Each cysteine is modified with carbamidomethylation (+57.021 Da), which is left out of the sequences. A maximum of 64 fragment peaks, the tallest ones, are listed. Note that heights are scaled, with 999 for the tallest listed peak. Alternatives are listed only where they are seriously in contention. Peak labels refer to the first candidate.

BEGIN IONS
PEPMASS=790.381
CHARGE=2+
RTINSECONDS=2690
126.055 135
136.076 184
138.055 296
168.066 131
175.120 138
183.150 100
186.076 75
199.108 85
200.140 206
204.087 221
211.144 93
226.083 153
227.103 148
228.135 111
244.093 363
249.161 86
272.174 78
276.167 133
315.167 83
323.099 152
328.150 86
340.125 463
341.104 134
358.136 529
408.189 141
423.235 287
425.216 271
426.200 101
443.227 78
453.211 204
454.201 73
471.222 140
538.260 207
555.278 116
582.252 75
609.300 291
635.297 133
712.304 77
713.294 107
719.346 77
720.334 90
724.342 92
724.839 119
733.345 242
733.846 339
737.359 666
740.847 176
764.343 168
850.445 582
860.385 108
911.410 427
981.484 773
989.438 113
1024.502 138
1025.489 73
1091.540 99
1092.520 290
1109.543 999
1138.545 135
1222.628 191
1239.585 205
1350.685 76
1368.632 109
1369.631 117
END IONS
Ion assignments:
175.120 → y1
423.235 → y3
538.260 → y4
609.300 → y5
737.359 → y6
850.445 → y7
981.484 → y8
1109.543 → y9
555.278 → y9 2+
1222.628 → y10
244.093 → b2
358.136 → b3
471.222 → b4
719.346 → y6-H2O
720.334 → y6-NH3
1091.540 → y9-H2O
1092.520 → y9-NH3
226.083 → b2-H2O
340.125 → b3-H2O
453.211 → b4-H2O
582.252 → b5-NH3
712.304 → b6-H2O
713.294 → b6-NH3
443.227 → a4
200.140 → internal NI-CO
228.135 → internal NI
Assignment: ENNIQMIQADTFR
Confidence in the match: confident, 99%
Alternatives: n/a
Mods: none
Chemical formula: C66H106N20O23S
Calculated monoisotopic mass: 1578.7460 Da
Intensity explained: 57%
Backbone bonds with an ion: 10 of 12
Protein's organism: Homo sapiens
Residues the ladder does not order: E1-N2, T11-F12

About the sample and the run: Sample organism: Homo sapiens. For these spectra the fragmentation method was HCD.